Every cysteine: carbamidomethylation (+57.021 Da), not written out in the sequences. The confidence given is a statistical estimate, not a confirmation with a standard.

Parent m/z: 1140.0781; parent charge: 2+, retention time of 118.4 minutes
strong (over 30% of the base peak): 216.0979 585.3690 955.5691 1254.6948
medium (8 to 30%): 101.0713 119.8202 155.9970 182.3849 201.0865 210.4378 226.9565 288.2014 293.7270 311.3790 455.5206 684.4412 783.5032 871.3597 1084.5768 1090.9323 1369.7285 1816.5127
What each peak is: 101.0713 [Q immonium], 201.0865 [b2], 216.0979 [internal-SQ], 288.2014 [y2], 585.3690 [y5], 684.4412 [y6], 783.5032 [y7], 955.5691 [y9], 1254.6948 [y12], 1369.7285 [y13]
Interpretation: EASQVFTFDGLEGDVVPSLLR
Conf.: fairly high
Chemical formula: C102H159N25O34
Matched intensity: 62%
Cleavages seen: 8 of 20
Order taken from the database: E1-A2, S3-F8, G10-E12, G13-D14, P17-L19, L20-R21

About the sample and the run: This one is from Phaeodactylum tricornutum. Sample details: strain: Pt1 CCMP2561; material: cells; time: 7 days. Peptides were produced with trypsin as the protease. Instrument used: Q Exactive HF. Fragmentation used: HCD.